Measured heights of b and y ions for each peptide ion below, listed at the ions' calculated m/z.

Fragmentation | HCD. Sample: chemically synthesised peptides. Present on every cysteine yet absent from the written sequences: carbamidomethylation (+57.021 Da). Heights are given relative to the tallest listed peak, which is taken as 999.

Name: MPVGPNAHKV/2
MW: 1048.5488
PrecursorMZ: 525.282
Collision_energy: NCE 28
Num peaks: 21
118.086 2 y1
229.101 140 b2
246.181 149 y2
328.169 296 b3
333.190 28 y6^2+
361.701 37 y7^2+
383.240 52 y3
385.190 71 b4
402.695 6 b8^2+
411.235 108 y8^2+
454.277 15 y4
459.761 999 y9^2+
466.742 282 b9^2+
568.320 9 y5
596.286 8 b6
665.373 156 y6
667.323 25 b7
722.394 599 y7
804.382 112 b8
821.463 367 y8
918.516 334 y9

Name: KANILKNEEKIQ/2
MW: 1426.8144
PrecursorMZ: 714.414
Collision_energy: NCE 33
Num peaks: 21
147.076 814 y1
200.139 176 b2
260.160 430 y2
314.182 127 b3
388.255 142 y3
427.266 181 b4
517.298 70 y4
520.790 59 b9^2+
540.350 231 b5
584.838 736 b10^2+
614.848 111 y10^2+
641.380 999 b11^2+
650.367 68 y11^2+
668.445 117 b6
760.384 179 y6
888.479 262 y7
911.531 79 b8
1001.563 151 y8
1040.573 200 b9
1168.668 148 b10
1281.753 57 b11

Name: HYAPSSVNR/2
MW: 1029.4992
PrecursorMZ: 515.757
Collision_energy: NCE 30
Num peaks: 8
175.119 46 y1
301.130 737 b2
330.177 57 y6^2+
372.167 195 b3
562.294 32 y5
659.347 620 y6
730.384 999 y7
893.448 561 y8

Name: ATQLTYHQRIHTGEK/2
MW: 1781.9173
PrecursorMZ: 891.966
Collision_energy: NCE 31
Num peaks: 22
147.113 243 y1
301.151 588 b3
333.177 352 y3
434.225 962 y4
515.282 258 b5
571.283 727 y5
634.828 308 y10^2+
675.357 435 b11^2+
684.367 214 y6
741.894 327 y12^2+
805.924 488 y13^2+
815.405 300 b7
818.913 999 b14^2+
840.469 469 y7
856.447 330 y14^2+
968.527 619 y8
1099.564 341 b9
1105.586 850 y9
1212.648 350 b10
1268.649 640 y10
1349.707 365 b11
1369.697 626 y11

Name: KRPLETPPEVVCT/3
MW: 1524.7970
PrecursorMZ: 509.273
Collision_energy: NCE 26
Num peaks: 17
120.066 822 y1
280.096 466 y2
285.203 22 b2
312.695 18 b5^2+
363.219 74 b6^2+
379.165 30 y3
411.745 66 b7^2+
460.272 16 b8^2+
524.793 276 b9^2+
574.327 999 b10^2+
623.861 933 b11^2+
703.877 300 b12^2+
725.430 66 b6
801.381 10 y7
1048.579 28 b9
1147.647 47 b10
1246.715 10 b11

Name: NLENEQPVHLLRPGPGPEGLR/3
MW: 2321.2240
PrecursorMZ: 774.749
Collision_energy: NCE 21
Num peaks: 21
175.119 53 y1
228.134 435 b2
345.224 43 y3
357.177 163 b3
471.220 74 b4
518.288 120 y10^2+
574.830 47 y11^2+
600.262 182 b5
631.372 114 y12^2+
699.902 121 y13^2+
722.389 172 b12^2+
728.321 172 b6
797.962 999 y15^2+
861.992 313 y16^2+
879.468 143 y9
926.513 195 y17^2+
983.534 759 y18^2+
989.511 72 b18^2+
1048.056 762 y19^2+
1061.501 63 b9
1074.563 60 b20^2+

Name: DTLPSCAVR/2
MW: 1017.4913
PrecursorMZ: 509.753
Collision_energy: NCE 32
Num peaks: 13
175.119 45 y1
217.082 141 b2
253.131 7 y4^2+
274.187 9 y2
296.647 3 y5^2+
330.166 7 b3
345.174 407 y6^2+
401.716 54 y7^2+
505.255 46 y4
592.287 132 y5
674.281 8 b6
689.340 999 y6
802.424 62 y7